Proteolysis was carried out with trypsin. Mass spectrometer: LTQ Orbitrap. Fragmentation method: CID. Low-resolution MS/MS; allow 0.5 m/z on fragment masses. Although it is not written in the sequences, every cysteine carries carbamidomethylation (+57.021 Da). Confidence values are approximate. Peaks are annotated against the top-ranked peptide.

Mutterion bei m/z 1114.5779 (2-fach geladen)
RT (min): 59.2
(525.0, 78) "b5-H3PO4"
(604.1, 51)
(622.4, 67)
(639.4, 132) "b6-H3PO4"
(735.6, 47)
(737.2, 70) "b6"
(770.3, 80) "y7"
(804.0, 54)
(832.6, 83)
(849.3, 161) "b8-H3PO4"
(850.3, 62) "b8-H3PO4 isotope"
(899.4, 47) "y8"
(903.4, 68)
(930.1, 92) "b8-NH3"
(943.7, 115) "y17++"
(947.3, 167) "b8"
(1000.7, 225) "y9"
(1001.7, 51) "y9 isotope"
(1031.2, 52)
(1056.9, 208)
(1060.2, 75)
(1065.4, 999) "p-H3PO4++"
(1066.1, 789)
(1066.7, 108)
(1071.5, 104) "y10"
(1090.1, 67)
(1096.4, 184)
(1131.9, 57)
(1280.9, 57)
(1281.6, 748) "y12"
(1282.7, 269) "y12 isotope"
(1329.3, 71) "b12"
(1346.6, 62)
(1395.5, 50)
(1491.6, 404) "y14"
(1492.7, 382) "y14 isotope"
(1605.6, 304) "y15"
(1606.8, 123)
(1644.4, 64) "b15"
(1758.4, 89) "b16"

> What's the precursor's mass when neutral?
From (m/z − 1.00728) × 2 we get 2227.141 Da.

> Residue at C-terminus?
The residue is lysine (K).

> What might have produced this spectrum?
NEVS[+79.9663]LNPLPLATEEGNPLLK
Certainty: 90%
Other candidates: none found

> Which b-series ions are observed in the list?
b6, b8, b12, b15 and b16.

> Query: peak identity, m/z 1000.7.
m/z 1000.7 = y9; the last 9 residues (TEEGNPLLK), charge 1+.

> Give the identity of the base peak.
The peak at m/z 1065.4 is assigned to p-H3PO4++, which represents the whole peptide after loss of phosphoric acid.

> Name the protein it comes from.
Neutral amino acid transporter B(0) (Slc1a5, P51912), residues 515 to 534.